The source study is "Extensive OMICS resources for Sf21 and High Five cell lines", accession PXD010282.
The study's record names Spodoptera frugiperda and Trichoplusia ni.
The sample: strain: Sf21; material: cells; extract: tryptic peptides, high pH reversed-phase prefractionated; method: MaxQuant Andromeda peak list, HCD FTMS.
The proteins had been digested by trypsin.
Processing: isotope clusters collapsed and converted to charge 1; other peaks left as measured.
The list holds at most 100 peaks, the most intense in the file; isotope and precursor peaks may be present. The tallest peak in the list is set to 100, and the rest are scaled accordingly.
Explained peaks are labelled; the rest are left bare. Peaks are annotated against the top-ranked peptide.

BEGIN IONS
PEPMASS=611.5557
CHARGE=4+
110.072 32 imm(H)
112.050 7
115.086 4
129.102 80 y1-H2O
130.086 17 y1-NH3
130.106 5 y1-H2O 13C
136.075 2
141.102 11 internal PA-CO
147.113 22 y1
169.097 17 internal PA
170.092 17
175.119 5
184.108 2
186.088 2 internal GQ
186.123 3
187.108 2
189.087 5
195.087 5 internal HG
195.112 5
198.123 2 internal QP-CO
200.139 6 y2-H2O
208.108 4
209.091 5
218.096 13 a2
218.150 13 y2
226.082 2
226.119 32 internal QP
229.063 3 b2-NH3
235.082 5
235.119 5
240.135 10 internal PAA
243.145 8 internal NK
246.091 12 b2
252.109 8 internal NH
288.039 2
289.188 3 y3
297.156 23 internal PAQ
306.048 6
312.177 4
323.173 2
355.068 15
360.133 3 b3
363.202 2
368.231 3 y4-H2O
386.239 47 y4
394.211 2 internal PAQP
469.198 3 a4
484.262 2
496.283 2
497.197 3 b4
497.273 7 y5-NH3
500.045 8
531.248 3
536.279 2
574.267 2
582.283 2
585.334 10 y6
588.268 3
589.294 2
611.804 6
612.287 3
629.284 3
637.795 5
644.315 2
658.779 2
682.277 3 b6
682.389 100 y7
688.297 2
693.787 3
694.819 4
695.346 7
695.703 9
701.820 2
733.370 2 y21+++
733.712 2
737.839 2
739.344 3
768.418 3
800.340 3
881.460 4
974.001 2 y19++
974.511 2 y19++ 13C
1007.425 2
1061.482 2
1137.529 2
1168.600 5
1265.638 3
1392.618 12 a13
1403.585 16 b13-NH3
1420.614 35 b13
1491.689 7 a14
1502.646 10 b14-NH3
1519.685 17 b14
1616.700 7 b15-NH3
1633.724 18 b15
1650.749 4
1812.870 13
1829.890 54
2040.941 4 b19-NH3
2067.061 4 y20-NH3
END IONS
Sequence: NMNHGQGGQRPNEVNKPAQPAAK
Confidence in the match: firm
Molecular formula: C100H163N37O33S
Precursor error: +0.1 ppm
Explained intensity: 69%
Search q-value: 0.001
Observed mass: 2442.194 Da
Stretches of unproven order: N1-M2, G5-Q6, G7-E13, A18-Q19